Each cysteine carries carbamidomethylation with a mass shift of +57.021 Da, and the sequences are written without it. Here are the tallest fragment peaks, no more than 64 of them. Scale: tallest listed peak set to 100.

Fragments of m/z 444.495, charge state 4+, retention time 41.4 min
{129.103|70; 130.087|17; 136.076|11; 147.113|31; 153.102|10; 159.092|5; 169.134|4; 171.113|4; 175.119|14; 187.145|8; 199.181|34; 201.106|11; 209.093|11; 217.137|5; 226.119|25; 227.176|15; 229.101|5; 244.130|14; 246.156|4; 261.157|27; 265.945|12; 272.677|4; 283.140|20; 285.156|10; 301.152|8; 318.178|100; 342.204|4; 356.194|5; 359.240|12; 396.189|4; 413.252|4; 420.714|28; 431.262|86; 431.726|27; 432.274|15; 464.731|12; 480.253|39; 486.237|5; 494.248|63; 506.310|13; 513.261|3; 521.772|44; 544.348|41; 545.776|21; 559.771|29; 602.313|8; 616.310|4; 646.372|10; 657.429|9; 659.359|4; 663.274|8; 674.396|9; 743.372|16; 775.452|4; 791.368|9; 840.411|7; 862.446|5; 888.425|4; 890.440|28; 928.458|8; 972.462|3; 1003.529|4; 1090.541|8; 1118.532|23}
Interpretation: VKDRDEFPMILIGNK
P(correct): 99%
Protein: Ras-related protein R-Ras2 (Rras2, P62071); Position in protein: 114-128; Precursor neutral mass: 1773.951 Da; Order not fixed by the main ion series: V1-E6
Marked peaks: y1-18 (129.103); y1-17 (130.087); y1 (147.113); internal IG (171.113); internal IL-28 (199.181); internal PM-28 (201.106); internal IL (227.176); internal PM (229.101); y2-17 (244.130); y2 (261.157); y5^2 (272.677); internal IGN (285.156); y3-17 (301.152); y3 (318.178); y4-18 (413.252); y4 (431.262); b8^2 (494.248); y5 (544.348); b9^2 (559.771); b10^2 (616.310); y6 (657.429); b6 (743.372); a7 (862.446); b7 (890.440); a9 (1090.541); b9 (1118.532)

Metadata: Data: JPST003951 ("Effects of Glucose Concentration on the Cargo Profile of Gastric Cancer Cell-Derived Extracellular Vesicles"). Biological source: Mus musculus. The study asks how glucose availability shapes the cargo of extracellular vesicles released by gastric cancer cells. GAN-KP mouse gastric cancer cells were cultured in normal glucose, high glucose or long-term high glucose (a model of chronic diabetes), and EVs from the conditioned media were profiled by proteomics and transcriptomics. Recorded for this sample: strain: GAN-KP gastric cancer cells; material: extracellular vesicles from conditioned medium. Cleaved with trypsin. The instrument in this experiment was Q Exactive.